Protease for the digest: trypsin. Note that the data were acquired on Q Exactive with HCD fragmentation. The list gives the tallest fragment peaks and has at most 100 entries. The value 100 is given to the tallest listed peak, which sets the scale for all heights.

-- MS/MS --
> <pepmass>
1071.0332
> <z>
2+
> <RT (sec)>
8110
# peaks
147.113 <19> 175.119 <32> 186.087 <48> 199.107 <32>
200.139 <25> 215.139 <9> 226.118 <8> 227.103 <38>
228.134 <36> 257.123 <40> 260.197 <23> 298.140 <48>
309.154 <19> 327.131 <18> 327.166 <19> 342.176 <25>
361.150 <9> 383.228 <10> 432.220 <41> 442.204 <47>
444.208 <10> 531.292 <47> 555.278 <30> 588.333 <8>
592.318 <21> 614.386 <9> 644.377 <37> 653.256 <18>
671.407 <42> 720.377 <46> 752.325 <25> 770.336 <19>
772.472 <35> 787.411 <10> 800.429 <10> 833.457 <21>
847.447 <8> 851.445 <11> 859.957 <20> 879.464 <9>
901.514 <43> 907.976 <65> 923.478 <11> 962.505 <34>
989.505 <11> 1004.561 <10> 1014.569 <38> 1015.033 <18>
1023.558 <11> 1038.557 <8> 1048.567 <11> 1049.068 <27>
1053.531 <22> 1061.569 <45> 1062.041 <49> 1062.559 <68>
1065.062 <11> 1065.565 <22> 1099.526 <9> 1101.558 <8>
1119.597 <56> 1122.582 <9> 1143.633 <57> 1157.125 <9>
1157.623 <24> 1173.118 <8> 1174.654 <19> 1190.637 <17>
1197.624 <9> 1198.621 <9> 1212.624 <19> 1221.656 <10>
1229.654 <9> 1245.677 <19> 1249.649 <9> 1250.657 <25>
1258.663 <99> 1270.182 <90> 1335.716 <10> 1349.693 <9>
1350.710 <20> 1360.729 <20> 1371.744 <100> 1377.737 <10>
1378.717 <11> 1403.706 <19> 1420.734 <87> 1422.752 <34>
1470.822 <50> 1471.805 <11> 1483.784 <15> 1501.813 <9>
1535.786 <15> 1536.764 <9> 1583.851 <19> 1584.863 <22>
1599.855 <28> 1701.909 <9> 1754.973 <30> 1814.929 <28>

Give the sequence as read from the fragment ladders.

The precursor, m/z 1071.0332 with charge state 2+, has neutral mass 2140.052 Da.

For the y series, read from the C-terminus and start from water plus a proton (19.018):
y1 175.119: +156.101 = R
y3 432.220: +257.101 = a gap that could be A + W, or C(+57.02) + P, or E + Q
y4 531.292: +99.072 = V
y5 644.377: +113.085 = L/I
y6 772.472: +128.095 = K
y7 901.514: +129.042 = E
y9 1143.633: +242.119 = a gap that could be E + L/I, or K + N, or N + Q
y10 1258.663: +115.030 = D
y11 1371.744: +113.081 = L/I
y12 1470.822: +99.078 = V
y13 1599.855: +129.033 = E
y ion 1814.929: +215.074 = a gap that could be N + T, or Q + S
From the end of the y ladder to the whole peptide (MH+): 326.13 = a gap consistent with Y + Y

b series, read from the N-terminus, beginning at a proton (1.007):
b2 327.131: +326.124 = a gap consistent with Y + Y
b ion 770.336: +443.205 = a stretch that the mass alone does not identify

Result: (326.124 Da)(215.074 Da)EVLD(242.119 Da)EKLV(257.101 Da)R, incomplete where a mass is shown. L is written for L/I.

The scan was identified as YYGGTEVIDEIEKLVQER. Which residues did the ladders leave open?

Gap 326.124 -> YY (326.127)
Gap 215.074 -> GGT (215.091)
Gap 242.119 -> EI (242.127)
Gap 257.101 -> QE (257.101)
The peptide's calculated mass is 2140.069 Da.

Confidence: 90%
Assignments:
175.119: y1
327.131: b2
432.220: y3
531.292: y4
644.377: y5
653.256: b6-H2O
752.325: b7-H2O
770.336: b7
772.472: y6
800.429: y13 2+
879.464: y15 2+
901.514: y7
907.976: y16 2+
989.505: y17 2+
1062.041: parent-H2O 2+
1143.633: y9
1258.663: y10
1371.744: y11
1470.822: y12
1599.855: y13
1814.929: y16